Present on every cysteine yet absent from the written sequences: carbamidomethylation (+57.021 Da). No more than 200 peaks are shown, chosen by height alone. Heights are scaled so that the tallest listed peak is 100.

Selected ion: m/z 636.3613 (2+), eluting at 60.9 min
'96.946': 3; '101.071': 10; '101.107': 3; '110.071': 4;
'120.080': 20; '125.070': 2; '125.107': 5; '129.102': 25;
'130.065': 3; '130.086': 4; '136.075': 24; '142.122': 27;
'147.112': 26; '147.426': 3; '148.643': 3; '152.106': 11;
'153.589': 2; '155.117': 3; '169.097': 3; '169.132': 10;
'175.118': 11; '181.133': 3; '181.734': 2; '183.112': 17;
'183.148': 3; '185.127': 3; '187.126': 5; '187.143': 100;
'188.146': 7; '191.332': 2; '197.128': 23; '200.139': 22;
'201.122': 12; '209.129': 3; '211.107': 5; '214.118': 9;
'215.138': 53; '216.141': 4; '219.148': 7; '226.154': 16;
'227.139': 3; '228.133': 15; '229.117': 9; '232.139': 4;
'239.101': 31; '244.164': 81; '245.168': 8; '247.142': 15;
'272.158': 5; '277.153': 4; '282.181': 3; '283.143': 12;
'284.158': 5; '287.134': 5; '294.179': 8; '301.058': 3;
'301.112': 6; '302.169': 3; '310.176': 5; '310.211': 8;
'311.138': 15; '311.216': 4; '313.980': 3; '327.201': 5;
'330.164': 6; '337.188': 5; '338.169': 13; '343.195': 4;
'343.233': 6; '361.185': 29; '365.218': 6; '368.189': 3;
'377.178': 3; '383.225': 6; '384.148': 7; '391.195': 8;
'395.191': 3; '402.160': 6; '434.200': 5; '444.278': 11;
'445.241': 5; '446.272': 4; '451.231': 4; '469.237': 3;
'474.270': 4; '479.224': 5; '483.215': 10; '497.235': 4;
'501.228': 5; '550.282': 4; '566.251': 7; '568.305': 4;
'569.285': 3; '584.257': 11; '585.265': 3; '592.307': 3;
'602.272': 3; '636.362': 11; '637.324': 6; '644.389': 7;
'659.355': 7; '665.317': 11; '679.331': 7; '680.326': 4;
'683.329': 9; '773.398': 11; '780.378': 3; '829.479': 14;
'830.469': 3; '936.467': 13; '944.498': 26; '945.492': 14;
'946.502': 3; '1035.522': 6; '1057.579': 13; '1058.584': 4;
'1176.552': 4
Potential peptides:
1. LTIDGQTVTVPK: 99%
PTMs: none
Calculated monoisotopic mass: 1270.7133 Da
Matched intensity: 44%
Cleavages seen: 8 of 11
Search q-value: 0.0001
Protein: NADH-quinone oxidoreductase (nuoG, A0A0K2G7Z6)
Interpreted peaks:
187.14 a(2)
244.16 y(2)
215.14 b(2)
147.11 y(1)
944.50 y(9)
129.10 y(1)-H2O
197.13 b(2)-H2O
226.15 y(2)-H2O
829.48 y(8)
1057.58 y(10)
444.28 y(4)
636.36 parent(2+)
101.07 Q immonium
245.17 y(2) M+1
310.21 b(3)-H2O
644.39 y(6)
188.15 a(2) M+1
343.23 y(3)
402.16 int. DGQT
330.16 int. TID
301.11 int. DGQ
284.16 int. TVT-H2O
287.13 int. GQT
1058.58 y(10) M+1
130.09 y(1)-NH3
216.14 b(2) M+1
311.22 b(3)-H2O M+1
227.14 y(2)-NH3
101.11 K immonium
302.17 int. TVT

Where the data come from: The sample comes from Nitrospira moscoviensis. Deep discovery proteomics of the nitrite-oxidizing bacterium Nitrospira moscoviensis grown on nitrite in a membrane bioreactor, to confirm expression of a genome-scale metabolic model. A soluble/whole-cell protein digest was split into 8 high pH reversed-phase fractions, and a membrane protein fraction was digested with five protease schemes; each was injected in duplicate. Experimental condition: run type: fraction series; strain: M-1; genome: NZ_CP011801.1; material: cells; medium: NOB mineral salts medium with nitrite; setting: membrane bioreactor, steady state; extract: soluble protein fraction, high pH reversed-phase fractionated; fraction: high pH fraction 4. Proteins were subjected to digestion with trypsin. The experiment used Q Exactive as its mass spectrometer.